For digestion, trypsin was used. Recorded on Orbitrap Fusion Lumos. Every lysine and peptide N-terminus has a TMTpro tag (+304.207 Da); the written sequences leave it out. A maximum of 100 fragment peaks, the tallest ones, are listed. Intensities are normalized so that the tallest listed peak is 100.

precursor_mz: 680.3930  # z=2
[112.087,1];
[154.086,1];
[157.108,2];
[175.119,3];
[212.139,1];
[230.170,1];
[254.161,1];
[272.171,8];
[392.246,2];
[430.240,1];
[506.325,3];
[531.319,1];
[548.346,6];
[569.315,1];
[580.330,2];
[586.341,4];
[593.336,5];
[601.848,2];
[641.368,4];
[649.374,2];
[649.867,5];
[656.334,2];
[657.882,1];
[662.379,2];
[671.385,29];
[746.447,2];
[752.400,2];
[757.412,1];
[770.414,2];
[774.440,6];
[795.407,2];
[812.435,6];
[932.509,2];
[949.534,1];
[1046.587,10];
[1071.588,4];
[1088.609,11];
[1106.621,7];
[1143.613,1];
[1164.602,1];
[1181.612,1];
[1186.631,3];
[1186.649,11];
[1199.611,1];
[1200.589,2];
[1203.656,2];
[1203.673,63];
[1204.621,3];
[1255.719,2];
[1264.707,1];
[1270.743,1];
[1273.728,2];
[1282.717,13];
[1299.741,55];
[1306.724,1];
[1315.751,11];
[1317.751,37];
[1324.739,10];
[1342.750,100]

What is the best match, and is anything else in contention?
SRPETGRPR
Conf.: firm
Close rivals: n/a

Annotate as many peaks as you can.
- imm. R-NH3, 112.09
- y1-H2O, 157.11
- y1, 175.12
- y2-H2O, 254.16
- y2, 272.17
- b1, 392.25
- b2-NH3, 531.32
- b2, 548.35
- y5-NH3, 569.32
- y5, 586.34
- b8++, 593.34
- precursor-H2O++, 671.39
- a4, 746.45
- b4-NH3, 757.41
- b4, 774.44
- y7-NH3, 795.41
- y7, 812.44
- b6, 932.51
- b7-NH3, 1071.59
- b7, 1088.61